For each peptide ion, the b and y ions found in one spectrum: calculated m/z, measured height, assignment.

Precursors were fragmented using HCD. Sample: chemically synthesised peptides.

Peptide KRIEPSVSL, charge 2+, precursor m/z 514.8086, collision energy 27
132.102=190 (y1), 219.134=1000 (y2)
285.203=20 (b2), 312.695=10 (b5 2+)
318.202=30 (y3), 356.211=110 (b6 2+)
398.287=10 (b3), 405.745=480 (b7 2+)
449.261=540 (b8 2+), 502.287=110 (y5)
527.330=210 (b4), 624.383=30 (b5)
711.415=210 (b6), 810.483=810 (b7)
897.515=130 (b8)

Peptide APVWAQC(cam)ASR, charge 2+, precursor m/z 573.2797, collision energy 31
169.097=350 (b2), 175.119=60 (y1)
262.151=40 (y2), 268.166=140 (b3)
333.188=40 (y3), 439.701=40 (y7 2+)
454.245=90 (b4), 493.219=120 (y4)
525.282=40 (b5), 537.761=280 (y9 2+)
621.277=190 (y5), 692.314=570 (y6)
878.394=1000 (y7), 977.462=400 (y8)
1074.515=40 (y9)

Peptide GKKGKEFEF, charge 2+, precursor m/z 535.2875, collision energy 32
166.086=410 (y1), 186.124=540 (b2)
295.129=70 (y2), 314.219=160 (b3)
371.240=50 (b4), 388.227=130 (b7 2+)
442.197=30 (y3), 442.729=190 (y7 2+)
452.748=890 (b8 2+), 499.335=80 (b5)
506.777=90 (y8 2+), 571.240=20 (y4)
628.378=120 (b6), 699.335=50 (y5)
756.356=550 (y6), 775.446=220 (b7)
884.451=1000 (y7), 904.489=230 (b8)

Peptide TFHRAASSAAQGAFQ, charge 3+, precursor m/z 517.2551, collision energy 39
147.076=1000 (y1), 249.123=60 (b2)
294.145=250 (y2), 342.682=40 (b6 2+)
386.198=80 (b7 2+), 429.714=240 (b8 2+)
465.233=460 (b9 2+), 500.752=290 (b10 2+)
542.283=50 (b4), 564.781=150 (b11 2+)
593.292=220 (b12 2+), 613.320=30 (b5)
628.810=20 (b13 2+), 684.358=80 (b6)
771.390=30 (b7), 858.422=70 (b8)
929.459=210 (b9), 1000.496=320 (b10)
1185.576=30 (b12), 1256.613=20 (b13)

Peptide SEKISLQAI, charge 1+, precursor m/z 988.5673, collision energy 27
345.177=240 (b3), 458.261=930 (b4)
545.293=690 (b5), 658.377=680 (b6)
772.493=170 (y7), 786.436=870 (b7)
857.473=1000 (b8)

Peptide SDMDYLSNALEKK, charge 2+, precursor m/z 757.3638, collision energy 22
147.113=130 (y1), 203.066=100 (b2)
275.208=250 (y2), 334.107=70 (b3)
404.250=90 (y3), 449.134=340 (b4)
517.334=70 (y4), 533.301=180 (y9 2+)
588.372=60 (y5), 590.814=160 (y10 2+)
612.197=210 (b5), 656.334=1000 (y11 2+)
702.414=130 (y6), 713.848=90 (y12 2+)
725.281=180 (b6), 789.446=610 (y7)
812.313=30 (b7), 902.531=420 (y8)
997.393=50 (b9), 1065.594=240 (y9)
1110.477=40 (b10), 1180.621=180 (y10)
1239.520=90 (b11), 1311.661=40 (y11)
1367.615=30 (b12)

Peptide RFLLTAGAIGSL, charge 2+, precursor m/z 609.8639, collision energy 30
132.102=340 (y1), 219.134=330 (y2)
276.155=130 (y3), 351.719=20 (b6 2+)
380.229=170 (b7 2+), 389.239=90 (y4)
415.748=170 (b8 2+), 417.261=30 (b3)
472.290=40 (b9 2+), 500.801=40 (b10 2+)
544.317=20 (b11 2+), 631.393=60 (b5)
702.430=110 (b6), 759.451=270 (b7)
830.488=1000 (b8), 943.572=470 (b9)
1000.594=280 (b10), 1087.626=100 (b11)

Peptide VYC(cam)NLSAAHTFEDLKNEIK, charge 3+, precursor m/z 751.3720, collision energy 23
260.197=100 (y2), 263.139=250 (b2)
423.170=100 (b3), 650.297=100 (b5)
722.875=50 (y12 2+), 758.394=100 (y13 2+)
801.910=450 (y14 2+), 858.452=150 (y15 2+)
915.473=350 (y16 2+), 995.489=1000 (y17 2+)
996.960=100 (b17 2+), 1077.020=100 (y18 2+)

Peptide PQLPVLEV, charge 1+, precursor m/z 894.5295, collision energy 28
226.119=470 (b2), 247.129=20 (y2)
339.203=680 (b3), 360.213=140 (y3)
436.255=80 (b4), 459.281=10 (y4)
535.324=310 (b5), 556.334=1000 (y5)
648.408=340 (b6), 669.418=280 (y6)
777.451=290 (b7)